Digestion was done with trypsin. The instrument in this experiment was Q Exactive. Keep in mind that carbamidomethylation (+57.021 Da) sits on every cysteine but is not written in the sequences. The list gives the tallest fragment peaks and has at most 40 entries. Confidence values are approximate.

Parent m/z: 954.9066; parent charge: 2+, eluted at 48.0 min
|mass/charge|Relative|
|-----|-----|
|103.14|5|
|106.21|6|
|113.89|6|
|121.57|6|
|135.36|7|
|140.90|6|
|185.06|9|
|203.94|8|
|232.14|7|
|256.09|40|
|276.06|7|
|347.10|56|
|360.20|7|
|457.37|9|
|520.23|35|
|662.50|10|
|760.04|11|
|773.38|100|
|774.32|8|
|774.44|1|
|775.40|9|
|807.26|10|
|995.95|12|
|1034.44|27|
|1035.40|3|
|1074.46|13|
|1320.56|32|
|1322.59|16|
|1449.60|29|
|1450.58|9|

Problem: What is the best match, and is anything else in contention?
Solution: {"DCAIEGTQCTPGVCGAGR": "99%"}

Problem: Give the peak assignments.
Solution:
m/z 232.14: y2
m/z 360.20: y4
m/z 520.23: y5
m/z 773.38: y8
m/z 1034.44: y10
m/z 1320.56: y13
m/z 1449.60: y14
m/z 276.06: b2
m/z 347.10: b3
m/z 1035.40: b9

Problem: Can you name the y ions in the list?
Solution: y2, y4, y5, y8, y10, y13 and y14.

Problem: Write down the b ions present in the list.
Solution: b2, b3 and b9.